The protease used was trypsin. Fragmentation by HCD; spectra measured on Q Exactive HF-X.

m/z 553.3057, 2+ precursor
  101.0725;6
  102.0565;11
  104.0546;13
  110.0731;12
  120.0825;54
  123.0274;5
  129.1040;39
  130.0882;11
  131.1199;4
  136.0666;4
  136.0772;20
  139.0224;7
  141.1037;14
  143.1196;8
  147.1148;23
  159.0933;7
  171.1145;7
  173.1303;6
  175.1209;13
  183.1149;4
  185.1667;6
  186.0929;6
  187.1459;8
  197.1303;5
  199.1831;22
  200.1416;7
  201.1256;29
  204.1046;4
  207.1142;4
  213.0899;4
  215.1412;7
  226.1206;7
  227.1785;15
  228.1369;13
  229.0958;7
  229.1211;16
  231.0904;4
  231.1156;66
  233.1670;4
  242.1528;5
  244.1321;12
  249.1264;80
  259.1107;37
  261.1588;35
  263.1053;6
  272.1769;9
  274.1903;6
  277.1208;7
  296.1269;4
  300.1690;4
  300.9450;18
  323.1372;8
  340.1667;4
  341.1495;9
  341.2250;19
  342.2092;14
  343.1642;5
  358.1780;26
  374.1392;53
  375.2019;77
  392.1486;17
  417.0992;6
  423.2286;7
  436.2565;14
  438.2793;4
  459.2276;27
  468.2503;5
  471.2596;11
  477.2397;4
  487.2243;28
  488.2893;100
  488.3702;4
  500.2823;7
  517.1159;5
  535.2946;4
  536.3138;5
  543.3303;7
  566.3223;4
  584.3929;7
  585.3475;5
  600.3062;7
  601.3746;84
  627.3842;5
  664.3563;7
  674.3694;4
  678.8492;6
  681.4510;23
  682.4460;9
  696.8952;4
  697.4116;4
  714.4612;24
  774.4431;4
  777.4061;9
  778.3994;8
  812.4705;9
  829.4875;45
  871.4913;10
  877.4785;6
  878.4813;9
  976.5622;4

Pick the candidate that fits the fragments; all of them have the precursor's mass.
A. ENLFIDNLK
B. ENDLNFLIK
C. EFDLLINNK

C, that is, EFDLLINNK. Looking at matched b and y ions, we get 2 for A, 2 for B and 10 for C.

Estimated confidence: firm, 99%
Identified fragments: 102.0565 -> a1 | 120.0825 -> immonium F | 129.1040 -> y1-18 | 130.0882 -> y1-17 | 147.1148 -> y1 | 199.1831 -> LL-28 internal | 200.1416 -> IN-28 internal | 201.1256 -> DL-28 internal | 227.1785 -> LL internal | 228.1369 -> IN internal | 229.0958 -> NN internal | 229.1211 -> DL internal | 244.1321 -> y2-17 | 249.1264 -> a2 | 259.1107 -> b2-18 | 261.1588 -> y2 | 263.1053 -> FD internal | 277.1208 -> b2 | 341.2250 -> LIN internal | 342.2092 -> DLL internal | 358.1780 -> y3-17 | 374.1392 -> b3-18 | 375.2019 -> y3 | 392.1486 -> b3 | 471.2596 -> y4-17 | 487.2243 -> b4-18 | 488.2893 -> y4 | 600.3062 -> b5-18 | 601.3746 -> y5 | 714.4612 -> y6 | 829.4875 -> y7 | 976.5622 -> y8